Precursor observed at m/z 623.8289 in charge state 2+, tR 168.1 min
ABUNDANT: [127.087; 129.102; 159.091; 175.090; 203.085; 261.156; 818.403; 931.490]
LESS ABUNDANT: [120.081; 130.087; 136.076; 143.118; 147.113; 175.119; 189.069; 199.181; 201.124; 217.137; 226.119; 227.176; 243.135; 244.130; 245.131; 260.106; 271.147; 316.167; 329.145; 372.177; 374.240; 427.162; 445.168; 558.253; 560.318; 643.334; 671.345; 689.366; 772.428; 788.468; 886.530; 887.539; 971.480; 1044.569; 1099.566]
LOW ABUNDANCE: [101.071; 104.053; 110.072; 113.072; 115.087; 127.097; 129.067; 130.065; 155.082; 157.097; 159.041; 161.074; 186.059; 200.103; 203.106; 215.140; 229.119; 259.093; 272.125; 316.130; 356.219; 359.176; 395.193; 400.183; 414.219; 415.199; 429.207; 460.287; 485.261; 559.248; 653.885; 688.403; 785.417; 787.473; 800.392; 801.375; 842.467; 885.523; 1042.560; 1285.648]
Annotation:
* 104.053 = Imm-M
* 129.102 = y1-H2O
* 130.087 = y1-NH3
* 147.113 = y1
* 159.091 = Imm-W
* 175.090 = a2
* 199.181 = internal LL-CO
* 203.085 = b2
* 215.140 = internal LE-CO
* 217.137 = internal ML-CO
* 227.176 = internal LL
* 243.135 = internal LE
* 244.130 = y2-NH3
* 245.131 = internal ML
* 259.093 = internal EE
* 261.156 = y2
* 316.130 = internal EW
* 316.167 = b3
* 356.219 = internal LLE
* 372.177 = internal LEE
* 374.240 = y3
* 427.162 = internal EEW-H2O
* 445.168 = internal EEW
* 485.261 = internal LLEE
* 558.253 = internal LEEW
* 560.318 = y4
* 671.345 = y5-H2O
* 689.366 = y5
* 800.392 = y6-H2O
* 801.375 = y6-NH3
* 818.403 = y6
* 931.490 = y7
* 1044.569 = y8
Likeliest peptide: AMLLEEWLNK
Estimated confidence: 99%
Alternative assignments: none close
Chemical formula: C57H91N13O16S; Error: +0.4 ppm; Share of listed intensity explained: 63%; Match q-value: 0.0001; Order not fixed by the main ion series: A1-M2

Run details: Digestion enzyme: trypsin. Measurements were performed with Q Exactive as the instrument.